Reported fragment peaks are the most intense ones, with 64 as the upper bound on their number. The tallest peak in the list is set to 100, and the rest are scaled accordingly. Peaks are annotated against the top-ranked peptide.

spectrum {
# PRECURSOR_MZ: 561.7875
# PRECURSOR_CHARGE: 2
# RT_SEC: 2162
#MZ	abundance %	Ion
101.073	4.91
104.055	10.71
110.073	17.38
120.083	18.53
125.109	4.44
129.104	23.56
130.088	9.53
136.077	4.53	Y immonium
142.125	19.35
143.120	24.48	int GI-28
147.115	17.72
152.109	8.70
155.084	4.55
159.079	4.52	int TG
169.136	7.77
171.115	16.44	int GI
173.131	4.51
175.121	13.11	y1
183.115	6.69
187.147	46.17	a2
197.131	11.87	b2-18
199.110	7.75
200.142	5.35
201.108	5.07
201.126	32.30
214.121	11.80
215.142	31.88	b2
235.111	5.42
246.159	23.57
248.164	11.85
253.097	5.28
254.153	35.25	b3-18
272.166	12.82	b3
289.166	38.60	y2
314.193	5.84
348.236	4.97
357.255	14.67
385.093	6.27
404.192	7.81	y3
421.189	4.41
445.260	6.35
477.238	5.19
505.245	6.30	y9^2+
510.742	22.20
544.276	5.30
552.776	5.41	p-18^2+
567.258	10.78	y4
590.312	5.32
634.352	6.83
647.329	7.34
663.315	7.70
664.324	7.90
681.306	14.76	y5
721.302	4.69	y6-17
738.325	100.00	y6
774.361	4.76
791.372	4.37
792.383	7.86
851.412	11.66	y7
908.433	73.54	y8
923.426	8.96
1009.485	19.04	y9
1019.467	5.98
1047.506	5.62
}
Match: LTGIGNYDNR
Confidence: 99%
Modifications: none
Molecular formula: C47H75N15O17
Calculated monoisotopic mass: 1121.5465 Da
Precursor mass error: +12.4 ppm
Neutral mass: 1121.560 Da

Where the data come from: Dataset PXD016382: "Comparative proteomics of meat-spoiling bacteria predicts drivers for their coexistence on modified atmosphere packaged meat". Recorded for this sample: material: bacterial cells; medium: meat simulation medium; time: exponential growth phase. The enzyme used for digestion was trypsin. The fragmentation method was HCD, and the measurements were made on Q Exactive HF-X.